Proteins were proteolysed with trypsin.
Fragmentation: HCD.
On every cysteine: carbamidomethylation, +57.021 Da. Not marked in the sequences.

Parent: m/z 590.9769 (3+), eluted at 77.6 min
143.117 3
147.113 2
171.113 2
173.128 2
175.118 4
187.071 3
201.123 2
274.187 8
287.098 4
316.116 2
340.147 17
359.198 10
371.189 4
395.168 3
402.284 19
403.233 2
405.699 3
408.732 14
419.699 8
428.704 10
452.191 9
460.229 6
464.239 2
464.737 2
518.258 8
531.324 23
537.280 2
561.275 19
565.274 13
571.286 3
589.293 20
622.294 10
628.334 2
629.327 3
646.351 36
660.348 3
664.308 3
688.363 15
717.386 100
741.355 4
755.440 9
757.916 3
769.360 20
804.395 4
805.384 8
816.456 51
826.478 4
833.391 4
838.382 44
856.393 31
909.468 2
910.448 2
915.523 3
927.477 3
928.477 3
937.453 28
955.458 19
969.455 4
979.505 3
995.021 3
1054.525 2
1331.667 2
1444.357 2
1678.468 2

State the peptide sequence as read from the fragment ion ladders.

Precursor: m/z 590.9769; charge: 3+; neutral mass: 1769.909 Da.

Reading from the C-terminal end, the y series starts at water plus a proton (19.018):
y1 147.113: +128.095 = K
y3 402.284: +255.171 = possibly R + V
y4 531.324: +129.040 = E
y5 646.351: +115.027 = D
y6 717.386: +71.035 = A
y7 816.456: +99.070 = V
y8 915.523: +99.067 = V
MH+ - last y ion: 855.39 = an unassigned stretch

b ions in order from the N-terminus, measured from a proton (1.007):
b? 395.168: +394.161 = an unassigned stretch
b? 452.191: +57.023 = G
b? 565.274: +113.083 = L/I
b? 622.294: +57.020 = G
b? 769.360: +147.066 = F
b? 856.393: +87.033 = S
b? 955.458: +99.065 = V
b? 1054.525: +99.067 = V

Combined: <394.161>GLGFSVVADE<255.171>K. These steps give only the mass of each gap. L stands for leucine or isoleucine, which have the same mass.

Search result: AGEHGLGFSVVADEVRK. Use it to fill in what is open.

AGEH accounts for the 394.161 gap (calc. 394.160).
VR accounts for the 255.171 gap (calc. 255.170).
Calculated mass 1769.906 Da; observed 1769.909 Da.

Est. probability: 99%
Marked peaks: 147.113 is y1 +K, 402.284 is y3 +VR, 531.324 is y4 +E, 646.351 is y5 +D, 717.386 is y6 +A, 359.198 is y6²⁺, 816.456 is y7 +V, 408.732 is y7²⁺, 915.523 is y8 +V, 395.168 is b4, 452.191 is b5 +G, 565.274 is b6 +L, 622.294 is b7 +G, 769.360 is b8 +F, 856.393 is b9 +S, 428.704 is b9²⁺, 955.458 is b10 +V, 1054.525 is b11 +V, 628.334 is y5-H2O, 629.327 is y5-NH3, 838.382 is b9-H2O, 419.699 is b9-H2O²⁺, 937.453 is b10-H2O, 804.395 is b16-NH3²⁺, 537.280 is a6, 143.117 is internal-GL-CO, 171.113 is internal-GL, 187.071 is internal-GE, 316.116 is internal-ADE